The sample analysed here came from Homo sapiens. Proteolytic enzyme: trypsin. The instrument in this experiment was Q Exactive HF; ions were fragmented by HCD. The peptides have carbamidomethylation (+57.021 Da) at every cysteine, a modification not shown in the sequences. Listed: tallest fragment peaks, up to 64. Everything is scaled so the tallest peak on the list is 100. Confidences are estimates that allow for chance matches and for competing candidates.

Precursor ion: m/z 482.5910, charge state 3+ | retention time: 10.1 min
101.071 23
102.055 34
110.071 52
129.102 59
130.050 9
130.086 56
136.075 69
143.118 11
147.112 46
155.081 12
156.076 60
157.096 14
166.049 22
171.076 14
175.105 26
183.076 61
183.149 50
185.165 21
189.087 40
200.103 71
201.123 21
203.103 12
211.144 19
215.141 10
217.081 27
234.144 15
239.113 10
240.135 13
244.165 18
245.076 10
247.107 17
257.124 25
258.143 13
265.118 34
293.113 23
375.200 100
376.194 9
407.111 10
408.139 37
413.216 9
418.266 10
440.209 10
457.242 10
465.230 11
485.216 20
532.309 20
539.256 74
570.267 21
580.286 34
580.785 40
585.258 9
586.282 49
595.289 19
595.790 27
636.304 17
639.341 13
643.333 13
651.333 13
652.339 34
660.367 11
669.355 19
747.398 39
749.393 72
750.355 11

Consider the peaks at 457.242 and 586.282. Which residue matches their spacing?
The spacing of 129.040 matches glutamate (E), whose residue mass is 129.043.

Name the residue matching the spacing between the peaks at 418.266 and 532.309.
A residue mass of 114.043, that of asparagine (N), matches the observed gap of 114.043.

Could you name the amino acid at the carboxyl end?
K (lysine).

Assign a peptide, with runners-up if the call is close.
KEAQELSQNSAIK (prob. 0.99)

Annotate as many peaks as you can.
101.071	immonium Q
102.055	immonium E
129.102	y1-H2O
130.086	y1-NH3
147.112	y1
201.123	y4-NH3²⁺
240.135	b2-H2O
258.143	b2
418.266	y4
440.209	b4-NH3
457.242	b4
532.309	y5
586.282	b5
643.333	y6-NH3
660.367	y6
747.398	y7

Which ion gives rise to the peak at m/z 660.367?
The ion y6 accounts for m/z 660.367: the last 6 residues (QNSAIK), charge 1+.

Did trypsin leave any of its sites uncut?
Missed sites: 1, after K1.